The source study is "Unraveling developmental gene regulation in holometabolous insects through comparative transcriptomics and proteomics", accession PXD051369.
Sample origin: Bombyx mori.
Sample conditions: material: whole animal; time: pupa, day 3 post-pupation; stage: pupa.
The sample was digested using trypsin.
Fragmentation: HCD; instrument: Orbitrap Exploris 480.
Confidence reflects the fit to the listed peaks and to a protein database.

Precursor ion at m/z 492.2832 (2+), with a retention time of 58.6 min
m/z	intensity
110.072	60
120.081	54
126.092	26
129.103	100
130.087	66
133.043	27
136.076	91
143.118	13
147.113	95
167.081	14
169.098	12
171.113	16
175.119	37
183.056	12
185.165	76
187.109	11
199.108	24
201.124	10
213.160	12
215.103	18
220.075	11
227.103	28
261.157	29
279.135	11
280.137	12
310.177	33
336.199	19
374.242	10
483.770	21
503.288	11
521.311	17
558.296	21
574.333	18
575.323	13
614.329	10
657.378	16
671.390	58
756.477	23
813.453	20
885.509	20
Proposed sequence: [Acetyl]-KGFTVVYK
Estimated probability: 90%
Other possibilities: none
Chemical formula: C48H74N10O12; Intensity explained: 46%; Bond coverage: 4 of 7; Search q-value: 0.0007; Protein's organism: Bombyx mori; Stretches of unproven order: G2-V5
Fragment ions:
129.10 y1-H2O
147.11 y1
136.08 Imm-Y
130.09 y1-NH3
120.08 Imm-F
310.18 y2
558.30 b5-NH3
483.77 p-NH3++
813.45 y7
171.11 b1
143.12 a1
575.32 b5